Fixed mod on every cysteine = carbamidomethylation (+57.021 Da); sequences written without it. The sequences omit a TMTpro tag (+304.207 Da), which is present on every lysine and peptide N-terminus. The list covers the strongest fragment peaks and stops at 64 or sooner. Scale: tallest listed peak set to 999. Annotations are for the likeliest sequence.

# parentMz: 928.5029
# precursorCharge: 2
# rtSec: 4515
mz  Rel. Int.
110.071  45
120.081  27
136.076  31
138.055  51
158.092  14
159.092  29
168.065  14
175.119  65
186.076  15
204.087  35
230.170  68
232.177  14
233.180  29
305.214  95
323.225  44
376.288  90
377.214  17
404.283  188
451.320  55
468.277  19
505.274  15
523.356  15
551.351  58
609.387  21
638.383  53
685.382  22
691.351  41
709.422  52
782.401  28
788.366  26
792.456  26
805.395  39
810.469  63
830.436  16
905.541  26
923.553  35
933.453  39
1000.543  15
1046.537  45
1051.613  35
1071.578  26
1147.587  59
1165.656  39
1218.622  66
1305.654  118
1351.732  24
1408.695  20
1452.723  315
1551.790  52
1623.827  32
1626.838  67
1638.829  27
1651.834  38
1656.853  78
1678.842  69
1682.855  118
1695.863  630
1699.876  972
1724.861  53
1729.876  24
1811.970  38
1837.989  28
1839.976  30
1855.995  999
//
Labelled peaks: 1855.995: parent | 1452.723: y12 | 404.283: b1 | 1305.654: y11 | 305.214: whole tag | 376.288: a1 | 1218.622: y10 | 175.119: y1 | 810.469: b5 | 1147.587: y9 | 551.351: b2 | 638.383: b3 | 709.422: b4 | 1046.537: y8 | 691.351: y5 | 805.395: y6 | 1165.656: b8 | 933.453: y7 | 923.553: b6 | 1051.613: b7 | 159.092: imm W | 120.081: imm F | 905.541: b6-H2O | 792.456: b5-H2O | 788.366: y6-NH3 | 1351.732: b9 | 377.214: y3 | 505.274: y4 | 523.356: a2 | 158.092: y1-NH3
Assignment: VFSATLQNWQTTR (99%)
Mods: only the fixed ones
Chemical formula: C77[13C]7H131N21[15N]2O24
Error: -0.0 ppm
Explained intensity: 49%
Cleavages seen: 11 of 12
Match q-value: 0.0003
Observed mass: 1854.991 Da
Order taken from the database: none

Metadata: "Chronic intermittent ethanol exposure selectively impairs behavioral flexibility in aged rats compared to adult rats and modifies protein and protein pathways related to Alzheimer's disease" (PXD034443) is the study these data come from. Sample source (organism): Rattus norvegicus. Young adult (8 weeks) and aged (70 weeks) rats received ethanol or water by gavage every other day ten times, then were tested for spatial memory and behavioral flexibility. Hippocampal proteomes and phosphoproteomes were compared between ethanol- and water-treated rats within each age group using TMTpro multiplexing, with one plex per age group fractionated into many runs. Sample conditions: material: hippocampus; time: young adult (8 weeks old at start); tmt mix: ethanol gavage and water gavage rats; fraction: 19. The enzyme used for digestion was trypsin. Spectrometer: Q Exactive HF.